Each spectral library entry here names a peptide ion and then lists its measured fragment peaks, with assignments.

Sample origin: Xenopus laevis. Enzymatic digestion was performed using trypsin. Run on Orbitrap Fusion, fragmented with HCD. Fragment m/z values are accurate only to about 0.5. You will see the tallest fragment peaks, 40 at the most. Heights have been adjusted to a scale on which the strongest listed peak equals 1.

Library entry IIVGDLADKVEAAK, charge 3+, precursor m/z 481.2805
129.16 [0.568] <y1-18>
129.99 [0.310]
147.07 [0.406] <y1>
173.10 [0.891]
185.16 [0.443]
199.15 [1.000] <a2>
200.20 [0.255]
201.08 [0.420]
213.16 [0.163]
227.16 [0.333] <b2>
272.13 [0.416]
299.80 [0.182]
342.36 [0.172]
345.37 [0.198]
356.44 [0.227]
357.16 [0.146]
377.58 [0.182]
442.01 [0.893]
442.79 [0.247]
472.50 [0.311] <y9^2>
498.85 [0.259]
499.89 [0.666]
505.13 [0.162]
530.24 [0.164] <y10^2>
556.31 [0.702]
558.95 [0.598] <y11^2>
559.85 [0.183]
587.26 [0.297]
608.40 [0.528] <y12^2>
611.60 [0.447] <b6>
620.13 [0.642]
620.91 [0.297]
645.43 [0.232] <y6>
669.25 [0.192]
760.31 [0.251] <y7>
761.37 [0.157] <y7+i>
776.43 [0.179]
798.40 [0.151]
831.37 [0.436] <y8>
1116.55 [0.221] <y11>
Match confidence: confident

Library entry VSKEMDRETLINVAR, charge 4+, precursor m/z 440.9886
120.18 [0.248]
129.04 [1.000]
136.05 [0.580]
159.10 [0.215] <a2>
175.15 [0.448] <y1>
187.12 [0.217] <b2>
213.16 [0.187]
217.08 [0.203]
229.17 [0.209] <y2-17>
246.11 [0.416] <y2>
251.14 [0.159]
283.15 [0.246] <b7^3>
311.10 [0.111]
328.17 [0.137] <y3-17>
342.95 [0.107]
345.24 [0.340] <y3>
346.19 [0.154]
373.41 [0.116]
459.21 [0.877] <y4>
460.25 [0.215] <y4+i>
488.26 [0.205] <b8^2>
529.43 [0.216]
530.39 [0.212]
538.22 [0.234]
554.27 [0.210]
555.21 [0.231]
581.35 [0.461]
604.43 [0.138]
638.14 [0.095]
655.32 [0.105]
666.30 [0.100]
715.42 [0.126]
723.93 [0.114] <y12^2>
767.35 [0.175]
847.40 [0.098]
875.43 [0.100]
1003.49 [0.094]
1011.48 [0.099]
1076.50 [0.102] <b9>
1189.64 [0.100] <b10>
Match confidence: confident